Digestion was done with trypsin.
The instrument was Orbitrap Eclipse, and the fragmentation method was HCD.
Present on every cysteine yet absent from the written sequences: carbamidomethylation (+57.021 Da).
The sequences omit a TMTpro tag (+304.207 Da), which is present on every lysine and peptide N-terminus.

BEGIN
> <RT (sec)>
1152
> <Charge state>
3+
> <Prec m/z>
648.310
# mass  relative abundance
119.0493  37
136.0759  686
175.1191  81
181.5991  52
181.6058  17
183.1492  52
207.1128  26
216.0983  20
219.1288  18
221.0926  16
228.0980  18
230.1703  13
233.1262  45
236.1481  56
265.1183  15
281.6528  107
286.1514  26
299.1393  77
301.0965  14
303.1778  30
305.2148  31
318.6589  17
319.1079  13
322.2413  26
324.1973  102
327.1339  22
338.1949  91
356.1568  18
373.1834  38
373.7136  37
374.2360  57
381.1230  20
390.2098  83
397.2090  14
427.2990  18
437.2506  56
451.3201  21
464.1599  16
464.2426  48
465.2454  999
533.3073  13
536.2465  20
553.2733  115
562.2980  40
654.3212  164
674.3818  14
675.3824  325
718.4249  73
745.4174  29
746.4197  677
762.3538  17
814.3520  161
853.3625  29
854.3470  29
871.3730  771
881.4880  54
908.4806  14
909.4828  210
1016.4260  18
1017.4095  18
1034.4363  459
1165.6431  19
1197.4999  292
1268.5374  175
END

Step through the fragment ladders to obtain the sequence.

Neutral mass 1941.908 Da (precursor m/z 648.310, 3+).

Reading from the C-terminal end, the y series starts at water plus a proton (19.018):
y1 175.1191: +156.1013 = R
y2 303.1778: +128.0587 = Q
y3 390.2098: +87.0320 = S
y4 553.2733: +163.0635 = Y
y5 654.3212: +101.0479 = T
y6 814.3520: +160.0308 = C(+57.02)
y7 871.3730: +57.0210 = G
y8 1034.4363: +163.0633 = Y
y9 1197.4999: +163.0636 = Y
y10 1268.5374: +71.0375 = A
MH+ - last y ion: 674.38 = an open gap

The b series goes from the N-terminus, and its starting value is a proton (1.007):
b1 465.2454: +464.2381 = C(+57.02) with the terminal +304.21
b2 562.2980: +97.0526 = P
b3 675.3824: +113.0844 = L/I
b4 746.4197: +71.0373 = A
b5 909.4828: +163.0631 = Y

The assignment is CPLAYYGCTYSQR, and calculation gives its mass as 1941.904 Da. Caveat: nothing in these steps tells L from I.

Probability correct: 99%
Explained peaks:
b1+ 465.2454
y7+ 871.3730
Y immonium 136.0759
b4+ 746.4197
y8+ 1034.4363
b3+ 675.3824
y9+ 1197.4999
b5+ 909.4828
y10+ 1268.5374
y5+ 654.3212
y6+ 814.3520
y4+ 553.2733
y3+ 390.2098
y1+ 175.1191
YY-CO internal 299.1393
a4+ 718.4249
a1+ 437.2506
a5+ 881.4880
b2+ 562.2980
y3-NH3+ 373.1834
whole tag 305.2148
y2+ 303.1778
y7-NH3+ 854.3470
y7-H2O+ 853.3625
y2-NH3+ 286.1514
YY internal 327.1339
y4-NH3+ 536.2465
SQ internal 216.0983
YGC internal 381.1230
y8-H2O+ 1016.4260
y8-NH3+ 1017.4095
y5-H2O++ 318.6589
YG internal 221.0926
TY internal 265.1183
GCT-H2O internal 301.0965
GCT internal 319.1079